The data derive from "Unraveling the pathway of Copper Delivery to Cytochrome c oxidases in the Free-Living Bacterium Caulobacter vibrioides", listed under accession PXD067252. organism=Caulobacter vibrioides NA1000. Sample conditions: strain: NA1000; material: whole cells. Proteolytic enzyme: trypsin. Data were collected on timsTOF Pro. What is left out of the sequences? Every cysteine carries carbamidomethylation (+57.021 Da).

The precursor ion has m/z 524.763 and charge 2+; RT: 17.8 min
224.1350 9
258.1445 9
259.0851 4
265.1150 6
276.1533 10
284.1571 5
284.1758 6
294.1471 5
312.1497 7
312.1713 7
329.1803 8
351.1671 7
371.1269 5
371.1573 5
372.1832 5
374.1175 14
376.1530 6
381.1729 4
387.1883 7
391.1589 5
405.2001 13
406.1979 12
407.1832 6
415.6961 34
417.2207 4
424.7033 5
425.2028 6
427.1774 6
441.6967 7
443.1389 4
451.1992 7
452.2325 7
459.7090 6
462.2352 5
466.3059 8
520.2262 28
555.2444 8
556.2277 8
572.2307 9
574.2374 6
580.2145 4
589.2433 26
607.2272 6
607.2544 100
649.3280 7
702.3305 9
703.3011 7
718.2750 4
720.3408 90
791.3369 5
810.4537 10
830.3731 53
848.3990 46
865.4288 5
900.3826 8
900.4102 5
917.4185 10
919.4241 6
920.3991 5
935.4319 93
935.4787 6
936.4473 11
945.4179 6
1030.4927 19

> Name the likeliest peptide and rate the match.
LSQLSDEEK
How sure: firm
Next best: none

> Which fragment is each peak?
607.2544 = y5; 935.4319 = y8; 720.3408 = y6; 848.3990 = y7; 415.6961 = y7-H2O 2+; 520.2262 = y4; 589.2433 = y5-H2O; 374.1175 = int. DEE; 405.2001 = y3; 917.4185 = y8-H2O; 276.1533 = y2; 258.1445 = y2-H2O; 702.3305 = y6-H2O; 329.1803 = b3; 387.1883 = y3-H2O; 312.1497 = b3-NH3; 459.7090 = y8-NH3 2+; 424.7033 = y7 2+